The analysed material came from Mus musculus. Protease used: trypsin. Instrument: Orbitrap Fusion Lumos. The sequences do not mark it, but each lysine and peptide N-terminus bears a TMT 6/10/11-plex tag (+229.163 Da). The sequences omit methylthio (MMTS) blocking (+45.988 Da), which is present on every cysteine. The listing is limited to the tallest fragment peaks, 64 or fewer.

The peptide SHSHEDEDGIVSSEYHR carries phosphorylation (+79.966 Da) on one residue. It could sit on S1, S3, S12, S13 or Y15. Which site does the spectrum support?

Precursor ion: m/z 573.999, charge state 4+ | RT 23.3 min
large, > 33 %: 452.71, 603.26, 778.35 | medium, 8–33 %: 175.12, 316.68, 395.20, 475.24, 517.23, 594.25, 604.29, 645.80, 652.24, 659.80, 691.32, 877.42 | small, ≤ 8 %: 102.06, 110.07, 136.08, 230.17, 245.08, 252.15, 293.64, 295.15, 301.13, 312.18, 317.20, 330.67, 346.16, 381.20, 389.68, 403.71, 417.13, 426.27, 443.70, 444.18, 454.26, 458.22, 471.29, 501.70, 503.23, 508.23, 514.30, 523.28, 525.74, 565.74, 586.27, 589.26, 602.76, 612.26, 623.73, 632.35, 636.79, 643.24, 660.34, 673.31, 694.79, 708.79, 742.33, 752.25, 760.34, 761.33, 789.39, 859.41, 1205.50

S3 fits b(1) at 317.20 and b(2) at 454.26; the alternative, S1, fails to. The fragment evidence, b(9)^2+ at 652.24, y(6) at 778.35 and y(7) at 877.42, agrees with S3 but not with S12. There is a fit between b(9)^2+ at 652.24, y(5) at 691.32 and y(6) at 778.35 and S3, and none between b(9)^2+ at 652.24, y(5) at 691.32 and y(6) at 778.35 and S13. SHS[Phospho]HEDEDGIVSSEYHR, modified at S3.

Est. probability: 98%
Ions assigned:
603.26	b(3)-18
778.35	y(6)
452.71	b(6)-98^2+
652.24	b(9)^2+
691.32	y(5)
475.24	y(3)
877.42	y(7)
175.12	y(1)
395.20	b(5)-98^2+
517.23	b(7)-98^2+
659.80	b(10)-98^2+
604.29	y(4)
454.26	b(2)
312.18	y(2)
110.07	immonium H
660.34	b(4)-98
330.67	b(4)-98^2+
501.70	b(6)^2+
623.73	b(8)^2+
523.28	b(3)-98
760.34	y(6)-18
389.68	y(6)^2+
346.16	y(5)^2+
761.33	y(6)-17
295.15	y(2)-17
708.79	b(10)^2+
230.17	tag ion
643.24	b(9)-18^2+
136.08	immonium Y
789.39	b(5)-98
317.20	b(1)
301.13	YH internal
859.41	y(7)-18
1205.50	b(9)-98
458.22	y(3)-17
444.18	b(5)^2+
293.64	y(4)-18^2+
673.31	y(5)-18
102.06	immonium E
586.27	y(4)-18
426.27	a(2)
417.13	DEDG internal
245.08	ED internal